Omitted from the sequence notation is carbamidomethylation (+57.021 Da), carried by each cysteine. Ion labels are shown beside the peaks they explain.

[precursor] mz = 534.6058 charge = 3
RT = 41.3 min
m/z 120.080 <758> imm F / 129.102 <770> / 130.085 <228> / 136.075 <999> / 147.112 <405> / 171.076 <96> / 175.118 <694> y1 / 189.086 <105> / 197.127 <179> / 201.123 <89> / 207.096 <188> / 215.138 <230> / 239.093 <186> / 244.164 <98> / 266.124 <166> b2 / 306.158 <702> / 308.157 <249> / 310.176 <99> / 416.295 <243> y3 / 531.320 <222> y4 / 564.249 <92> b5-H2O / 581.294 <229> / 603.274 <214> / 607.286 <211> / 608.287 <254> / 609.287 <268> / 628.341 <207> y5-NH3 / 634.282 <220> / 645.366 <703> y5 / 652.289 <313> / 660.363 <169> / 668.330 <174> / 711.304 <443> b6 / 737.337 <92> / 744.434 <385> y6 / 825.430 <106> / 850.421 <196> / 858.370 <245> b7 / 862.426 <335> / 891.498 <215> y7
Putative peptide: HQQSTEFVNDLKR
Confidence in the match: 0.99
PTMs: none
Chemical formula: C68H108N22O23
Theoretical neutral mass: 1600.7958 Da
Error: -0.1 ppm
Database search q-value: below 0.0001
Species: Mytilus edulis
Precursor neutral mass: 1600.796 Da

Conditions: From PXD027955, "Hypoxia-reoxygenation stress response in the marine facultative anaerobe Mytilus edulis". Organism: Mytilus edulis. Experimental condition: material: digestive gland mitochondria; extract: phosphoprotein enrichment; treatment: normoxic control. Digestion enzyme: trypsin. These spectra were measured on Q Exactive.